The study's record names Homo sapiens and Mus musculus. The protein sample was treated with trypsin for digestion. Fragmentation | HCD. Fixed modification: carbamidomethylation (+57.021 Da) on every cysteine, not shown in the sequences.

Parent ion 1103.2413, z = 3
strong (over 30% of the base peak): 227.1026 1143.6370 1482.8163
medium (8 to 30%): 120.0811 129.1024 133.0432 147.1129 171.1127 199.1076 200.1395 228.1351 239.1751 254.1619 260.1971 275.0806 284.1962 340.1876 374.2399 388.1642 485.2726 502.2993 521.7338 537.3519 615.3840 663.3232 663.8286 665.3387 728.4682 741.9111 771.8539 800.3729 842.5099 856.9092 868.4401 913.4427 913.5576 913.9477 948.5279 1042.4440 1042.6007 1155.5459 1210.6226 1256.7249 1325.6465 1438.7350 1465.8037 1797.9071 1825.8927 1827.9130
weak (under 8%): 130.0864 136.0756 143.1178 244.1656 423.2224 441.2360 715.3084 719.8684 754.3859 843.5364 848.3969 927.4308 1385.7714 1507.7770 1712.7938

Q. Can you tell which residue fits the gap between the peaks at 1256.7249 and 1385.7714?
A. Here the gap is 129.0465, a match for glutamate (E) with its residue mass of 129.0426.

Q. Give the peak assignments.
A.
147.11 y1 +K
260.20 y2 +L
374.24 y3 +N
502.30 y4 +Q
615.38 y5 +L
728.47 y6 +L
842.51 y7 +N
1042.60 y9 +EA
1143.64 y10 +T
1256.72 y11 +L
1385.77 y12 +E
1482.82 y13 +P
741.91 y13^2+
171.11 b2 +GL
284.20 b3 +L
537.35 b5 +PR
948.53 b9
1210.62 b11 +FD
1325.65 b12 +D
663.32 b12^2+
1438.74 b13 +L
719.87 b13^2+
1712.79 b15 +CN
856.91 b15^2+
1825.89 b16 +L
913.44 b16^2+
129.10 y1-H2O
130.09 y1-NH3
485.27 y4-NH3
1465.80 y13-NH3
848.40 b15-NH3^2+
143.12 a2
1797.91 a16
199.11 int(PE-CO)
200.14 int(NL-CO)
227.10 int(PE)
228.14 int(NL)
254.16 int(PR)
275.08 int(CN)
340.19 int(LPE)
388.16 int(LCN)
441.24 int(PELT)
665.34 int(PRPQAD)
120.08 F immonium
133.04 C(cam) immonium
663.83 b12^2+ iso1
913.95 b16^2+ iso1

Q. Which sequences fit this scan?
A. GLLPRPQADFDDLCNLPELTEANLLQNLK
Match confidence: very high